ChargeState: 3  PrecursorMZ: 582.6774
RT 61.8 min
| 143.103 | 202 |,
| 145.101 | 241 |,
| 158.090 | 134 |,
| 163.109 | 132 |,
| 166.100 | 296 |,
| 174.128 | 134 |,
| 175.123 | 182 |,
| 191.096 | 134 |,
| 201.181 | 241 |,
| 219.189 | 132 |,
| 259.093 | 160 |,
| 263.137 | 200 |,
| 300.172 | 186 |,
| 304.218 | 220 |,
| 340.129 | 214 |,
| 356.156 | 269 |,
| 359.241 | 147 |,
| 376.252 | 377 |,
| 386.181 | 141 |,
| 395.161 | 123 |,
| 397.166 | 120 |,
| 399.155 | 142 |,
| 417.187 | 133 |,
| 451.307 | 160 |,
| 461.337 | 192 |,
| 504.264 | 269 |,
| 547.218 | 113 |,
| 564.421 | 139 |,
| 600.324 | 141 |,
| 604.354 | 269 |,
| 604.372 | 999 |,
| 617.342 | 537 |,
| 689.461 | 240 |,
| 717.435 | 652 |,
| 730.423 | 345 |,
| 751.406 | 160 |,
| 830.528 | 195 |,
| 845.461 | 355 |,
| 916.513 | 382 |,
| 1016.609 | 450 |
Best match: [+304.2054]-ALDILADILQNSR 99%
Chemical formula: C69[13C]7H132N21[15N]O24; Precursor error: +6.5 ppm; Matched intensity: 37%; Backbone bonds with an ion: 7 of 12; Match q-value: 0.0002; Residues whose order the peaks leave open: L2-D3, L9-R13
Annotated peaks:
  717.435 b4+
  617.342 y5+
  1016.609 b7+
  376.252 b1+
  845.461 y7+
  730.423 y6+
  604.354 b3+
  830.528 b5+
  461.337 a2+
  300.172 y5-H2O++
  158.090 y1-NH3+

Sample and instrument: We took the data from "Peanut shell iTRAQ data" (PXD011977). organism=Arachis hypogaea. Proteolysis: trypsin. Source instrument: TripleTOF 5600.